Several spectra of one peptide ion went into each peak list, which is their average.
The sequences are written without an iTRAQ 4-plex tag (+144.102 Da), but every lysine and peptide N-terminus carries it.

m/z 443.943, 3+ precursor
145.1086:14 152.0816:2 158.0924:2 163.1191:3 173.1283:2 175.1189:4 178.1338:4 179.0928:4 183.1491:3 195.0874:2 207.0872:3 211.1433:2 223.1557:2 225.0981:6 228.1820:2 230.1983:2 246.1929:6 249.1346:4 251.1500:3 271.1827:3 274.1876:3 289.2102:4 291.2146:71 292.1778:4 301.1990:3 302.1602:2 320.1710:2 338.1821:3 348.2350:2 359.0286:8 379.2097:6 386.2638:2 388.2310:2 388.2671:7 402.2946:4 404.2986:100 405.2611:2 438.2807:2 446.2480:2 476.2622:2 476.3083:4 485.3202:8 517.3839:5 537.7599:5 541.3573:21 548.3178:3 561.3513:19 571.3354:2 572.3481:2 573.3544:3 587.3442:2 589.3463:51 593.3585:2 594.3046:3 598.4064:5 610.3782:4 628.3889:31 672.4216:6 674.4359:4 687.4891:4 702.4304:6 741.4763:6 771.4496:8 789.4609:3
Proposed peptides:
#1 FSPIISHLK - 99%
Elemental formula: C58[13C]6H104N14[15N]2O14
Calculated mass: 1328.8060 Da
Peak annotations: 291.2146 y1; 404.2986 y2; 541.3573 y3; 271.1827 y3++; 628.3889 y4; 741.4763 y5; 476.3083 y7++; 292.1778 b1; 379.2097 b2; 476.2622 b3; 589.3463 b4; 702.4304 b5; 789.4609 b6; 274.1876 y1-NH3; 610.3782 y4-H2O; 571.3354 b4-H2O; 771.4496 b6-H2O; 561.3513 a4; 674.4359 a5; 183.1491 int PI-CO; 207.0872 int SH-H2O; 211.1433 int PI; 223.1557 int HL-CO; 225.0981 int SH; 251.1500 int HL; 320.1710 int ISH-H2O; 338.1821 int ISH; 548.3178 int PIISH; 145.1086 whole tag

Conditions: The material is from Plasmodium falciparum. Fragmentation technique: HCD.